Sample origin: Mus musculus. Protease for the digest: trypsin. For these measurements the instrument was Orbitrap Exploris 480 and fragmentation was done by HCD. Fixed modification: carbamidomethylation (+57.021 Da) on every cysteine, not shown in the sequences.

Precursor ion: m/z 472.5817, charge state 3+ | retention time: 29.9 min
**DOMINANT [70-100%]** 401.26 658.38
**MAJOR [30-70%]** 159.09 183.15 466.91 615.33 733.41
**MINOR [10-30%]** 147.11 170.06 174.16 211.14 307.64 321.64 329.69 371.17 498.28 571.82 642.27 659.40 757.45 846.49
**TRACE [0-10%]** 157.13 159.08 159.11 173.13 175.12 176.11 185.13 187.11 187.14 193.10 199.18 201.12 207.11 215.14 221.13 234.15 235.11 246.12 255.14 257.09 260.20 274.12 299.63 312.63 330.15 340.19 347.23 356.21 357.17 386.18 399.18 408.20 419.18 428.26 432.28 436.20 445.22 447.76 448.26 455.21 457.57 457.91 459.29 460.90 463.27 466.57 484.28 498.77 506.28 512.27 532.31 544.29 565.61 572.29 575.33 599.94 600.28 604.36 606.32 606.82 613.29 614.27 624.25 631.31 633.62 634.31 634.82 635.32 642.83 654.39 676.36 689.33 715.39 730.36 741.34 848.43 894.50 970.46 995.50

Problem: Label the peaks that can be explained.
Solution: 147.11 is y1 +K, 260.20 is y2 +I, 432.28 is y4 +TA, 658.38 is y6 +PE, 329.69 is y6^2, 757.45 is y7 +V, 894.50 is y8 +H, 447.76 is y8^2, 498.28 is y9^2 +T, 571.82 is y10^2 +F, 615.33 is y11^2 +S, 274.12 is b2 +WS, 330.15 is b5^2 +FTH, 635.32 is b11^2, 544.29 is y5-17, 606.32 is y11-18^2, 606.82 is y11-17^2, 246.12 is a2, 466.57 is parent-18^3, 466.91 is parent-17^3, 386.18 is int FTH, 512.27 is int PETAI, 159.09 is W immonium

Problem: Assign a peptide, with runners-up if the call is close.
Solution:
#1 WSFTHVPETAIK	very high, 99%

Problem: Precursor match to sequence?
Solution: Error -0.9 ppm vs. calculated m/z 472.5821.

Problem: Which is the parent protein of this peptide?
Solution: C2 domain-containing protein 2 (C2cd2, E9Q3C1), residues 176 to 187.

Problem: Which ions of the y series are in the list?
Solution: y1, y2, y4, y6, y7, y8, y9, y10 and y11.